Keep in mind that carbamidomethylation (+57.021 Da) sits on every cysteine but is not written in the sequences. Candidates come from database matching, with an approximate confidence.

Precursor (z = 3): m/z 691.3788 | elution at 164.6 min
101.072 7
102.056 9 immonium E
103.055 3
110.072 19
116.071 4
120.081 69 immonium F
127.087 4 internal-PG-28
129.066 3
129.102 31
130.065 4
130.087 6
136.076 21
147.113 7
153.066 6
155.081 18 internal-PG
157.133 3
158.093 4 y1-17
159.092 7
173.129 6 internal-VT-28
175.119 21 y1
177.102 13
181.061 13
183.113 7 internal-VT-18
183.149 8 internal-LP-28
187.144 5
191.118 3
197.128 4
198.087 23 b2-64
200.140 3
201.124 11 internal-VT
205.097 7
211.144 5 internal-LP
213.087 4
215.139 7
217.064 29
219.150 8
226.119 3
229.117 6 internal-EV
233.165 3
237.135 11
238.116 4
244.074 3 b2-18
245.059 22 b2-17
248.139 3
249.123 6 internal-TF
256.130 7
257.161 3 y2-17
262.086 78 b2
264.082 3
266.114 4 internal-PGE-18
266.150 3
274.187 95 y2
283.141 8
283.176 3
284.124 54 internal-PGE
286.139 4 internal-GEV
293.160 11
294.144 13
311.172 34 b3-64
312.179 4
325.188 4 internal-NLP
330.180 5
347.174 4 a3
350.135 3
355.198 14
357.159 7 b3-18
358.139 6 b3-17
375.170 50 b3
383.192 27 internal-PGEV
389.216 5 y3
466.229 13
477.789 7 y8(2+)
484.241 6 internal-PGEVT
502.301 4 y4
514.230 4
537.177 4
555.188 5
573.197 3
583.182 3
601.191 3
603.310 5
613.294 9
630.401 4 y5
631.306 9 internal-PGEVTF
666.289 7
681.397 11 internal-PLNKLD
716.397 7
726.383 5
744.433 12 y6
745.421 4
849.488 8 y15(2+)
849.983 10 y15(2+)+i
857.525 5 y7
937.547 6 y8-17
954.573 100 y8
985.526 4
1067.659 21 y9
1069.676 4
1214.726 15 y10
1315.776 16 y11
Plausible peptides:
1) M(ox)NLPGEVTFLPLNKLDVR (confidence 99%)
Formula: C93H154N24O27S | Theoretical neutral mass: 2071.1136 Da | Precursor mass error: +0.5 ppm | Intensity explained: 67% | Order not shown by the fragments: M1-N2, P4-V7

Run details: Taxon: Homo sapiens. Sample details: material: peripheral blood mononuclear cells; treatment: untreated control; extract: nuclear proteins; method: Q Exactive LC-MS/MS. Peptides were produced with trypsin as the protease. Fragmentation = HCD.